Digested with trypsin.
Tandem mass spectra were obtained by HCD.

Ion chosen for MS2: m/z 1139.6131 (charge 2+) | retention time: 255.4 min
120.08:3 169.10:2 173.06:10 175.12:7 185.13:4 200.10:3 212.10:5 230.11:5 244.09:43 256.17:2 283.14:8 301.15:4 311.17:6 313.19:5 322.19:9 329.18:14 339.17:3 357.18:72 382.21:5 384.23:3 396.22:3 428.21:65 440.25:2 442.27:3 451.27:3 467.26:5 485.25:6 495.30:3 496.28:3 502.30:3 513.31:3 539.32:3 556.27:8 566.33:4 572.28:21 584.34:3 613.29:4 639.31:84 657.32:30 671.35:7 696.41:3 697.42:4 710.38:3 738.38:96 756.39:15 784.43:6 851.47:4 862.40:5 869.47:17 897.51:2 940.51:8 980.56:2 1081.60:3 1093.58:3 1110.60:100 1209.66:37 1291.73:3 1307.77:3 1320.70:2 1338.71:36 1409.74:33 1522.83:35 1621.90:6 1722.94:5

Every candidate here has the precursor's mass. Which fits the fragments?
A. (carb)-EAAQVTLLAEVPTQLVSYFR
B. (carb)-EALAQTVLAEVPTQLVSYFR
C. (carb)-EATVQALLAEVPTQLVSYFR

B - (carb)-EALAQTVLAEVPTQLVSYFR. Matches among the b and y ions: 16 for A, 22 for B and 16 for C.

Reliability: confident
Peak labels: 1110.60 [y9], 738.38 [b7-H2O], 639.31 [b6-H2O], 357.18 [b3], 428.21 [b4], 244.09 [b2], 1209.66 [y10], 1338.71 [y11], 1522.83 [y13], 1409.74 [y12], 657.32 [b6], 572.28 [y4], 869.47 [b8], 756.39 [b7], 329.18 [a3], 173.06 [b1], 322.19 [y2], 940.51 [b9], 556.27 [b5], 283.14 [int. AQT-H2O], 175.12 [y1], 671.35 [y5], 485.25 [y3], 784.43 [y6], 1621.90 [y14], 313.19 [int. LAQ], 230.11 [int. QT], 212.10 [int. QT-H2O], 1722.94 [y15], 185.13 [int. AL], 851.47 [b8-H2O], 301.15 [int. AQT], 384.23 [int. ALAQ], 120.08 [F immonium], 339.17 [b3-H2O], 442.27 [int. QTVL], 200.10 [int. AQ], 256.17 [int. ALA], 1320.70 [y11-H2O], 440.25 [int. PTQL]